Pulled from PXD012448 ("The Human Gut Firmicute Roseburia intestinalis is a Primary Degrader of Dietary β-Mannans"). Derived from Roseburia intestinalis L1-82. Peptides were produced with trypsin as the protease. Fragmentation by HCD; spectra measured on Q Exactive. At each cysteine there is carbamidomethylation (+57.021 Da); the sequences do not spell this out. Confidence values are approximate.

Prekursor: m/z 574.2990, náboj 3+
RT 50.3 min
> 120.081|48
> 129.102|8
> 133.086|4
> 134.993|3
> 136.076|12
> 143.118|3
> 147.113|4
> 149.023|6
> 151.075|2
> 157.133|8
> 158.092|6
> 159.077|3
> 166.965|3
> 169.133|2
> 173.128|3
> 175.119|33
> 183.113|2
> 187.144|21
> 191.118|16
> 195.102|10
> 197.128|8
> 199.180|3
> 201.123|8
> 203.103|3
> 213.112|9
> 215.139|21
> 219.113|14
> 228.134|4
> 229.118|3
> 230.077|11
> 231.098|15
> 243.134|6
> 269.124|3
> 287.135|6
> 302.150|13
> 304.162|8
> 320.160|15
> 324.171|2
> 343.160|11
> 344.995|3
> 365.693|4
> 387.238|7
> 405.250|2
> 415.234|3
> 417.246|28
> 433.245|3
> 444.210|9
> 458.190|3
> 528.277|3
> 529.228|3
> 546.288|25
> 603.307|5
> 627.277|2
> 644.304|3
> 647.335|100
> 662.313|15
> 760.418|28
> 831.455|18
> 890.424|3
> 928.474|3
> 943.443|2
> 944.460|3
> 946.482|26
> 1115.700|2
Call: FATINDIDAITELER (99%)
Mods: none; Formula: C75H121N19O27; Monoisotopic mass: 1719.8679 Da; Mass error: +4.2 ppm; Explained intensity: 82%; Bonds covered: 12 of 14; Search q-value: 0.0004; Order not shown by the fragments: F1-A2, N5-D6
Identified fragments:
> 120.081|48 <Imm-F>
> 129.102|8 <unknown>
> 133.086|4 <unknown>
> 134.993|3 <unknown>
> 136.076|12 <unknown>
> 143.118|3 <unknown>
> 147.113|4 <unknown>
> 149.023|6 <unknown>
> 151.075|2 <unknown>
> 157.133|8 <unknown>
> 158.092|6 <y1-NH3>
> 159.077|3 <unknown>
> 166.965|3 <unknown>
> 169.133|2 <unknown>
> 173.128|3 <unknown>
> 175.119|33 <y1>
> 183.113|2 <unknown>
> 187.144|21 <internal TI-CO>
> 191.118|16 <a2>
> 195.102|10 <unknown>
> 197.128|8 <internal TI-H2O>
> 199.180|3 <unknown>
> 201.123|8 <internal DI-CO>
> 203.103|3 <internal TE-CO>
> 213.112|9 <unknown>
> 215.139|21 <internal TI>
> 219.113|14 <b2>
> 228.134|4 <internal IN>
> 229.118|3 <internal DI>
> 230.077|11 <internal ND>
> 231.098|15 <internal TE>
> 243.134|6 <internal EL>
> 269.124|3 <unknown>
> 287.135|6 <y2-NH3>
> 302.150|13 <b3-H2O>
> 304.162|8 <y2>
> 320.160|15 <b3>
> 324.171|2 <y5^2>
> 343.160|11 <internal IND>
> 344.995|3 <unknown>
> 365.693|4 <unknown>
> 387.238|7 <unknown>
> 405.250|2 <a4>
> 415.234|3 <b4-H2O>
> 417.246|28 <y3>
> 433.245|3 <b4>
> 444.210|9 <internal TIND>
> 458.190|3 <internal NDID>
> 528.277|3 <y4-H2O>
> 529.228|3 <unknown>
> 546.288|25 <y4>
> 603.307|5 <unknown>
> 627.277|2 <unknown>
> 644.304|3 <b6-H2O>
> 647.335|100 <y5>
> 662.313|15 <b6>
> 760.418|28 <y6>
> 831.455|18 <y7>
> 890.424|3 <b8>
> 928.474|3 <y8-H2O>
> 943.443|2 <b9-H2O>
> 944.460|3 <unknown>
> 946.482|26 <y8>
> 1115.700|2 <unknown>